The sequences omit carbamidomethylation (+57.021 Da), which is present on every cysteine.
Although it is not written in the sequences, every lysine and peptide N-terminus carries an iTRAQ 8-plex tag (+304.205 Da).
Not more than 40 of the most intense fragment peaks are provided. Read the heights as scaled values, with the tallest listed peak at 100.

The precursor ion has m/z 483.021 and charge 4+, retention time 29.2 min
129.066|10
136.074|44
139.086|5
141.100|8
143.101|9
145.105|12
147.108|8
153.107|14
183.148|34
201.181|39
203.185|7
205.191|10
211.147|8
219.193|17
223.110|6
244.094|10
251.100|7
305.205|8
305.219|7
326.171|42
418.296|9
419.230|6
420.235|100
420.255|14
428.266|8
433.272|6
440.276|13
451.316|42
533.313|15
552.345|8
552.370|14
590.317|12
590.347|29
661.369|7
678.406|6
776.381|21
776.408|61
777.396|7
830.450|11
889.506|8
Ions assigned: y1 at 451.316, y2 at 552.370, y4 at 830.450, b1 at 420.235, b2 at 533.313, b3 at 590.347, b4 at 661.369, b5 at 776.408, b6 at 889.506, int(GA) at 129.066, int(LP-CO) at 183.148, int(LP) at 211.147, int(GAD) at 244.094, int(DLP) at 326.171, Imm-Y at 136.074
Call: DLGADLPIDYTK
P(correct): 99%
Other possibilities: none
PTMs: only the fixed ones
Theoretical neutral mass: 1928.0716 Da
Matched intensity: 62%
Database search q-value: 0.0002
From protein: Enoyl reductase (ER) domain-containing protein (Ahy_A06g029967, A0A445CUR8)
Protein positions: 202-213
Precursor neutral mass: 1928.055 Da
Order not shown by the fragments: P7-I8, D9-Y10

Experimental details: The biological source of the sample is Arachis hypogaea. Sample conditions: run type: fraction series; material: shell; extract: high-pH reversed-phase peptide fraction; itraq channels: mixed treatment conditions. The digesting enzyme was trypsin. Instrument = TripleTOF 5600.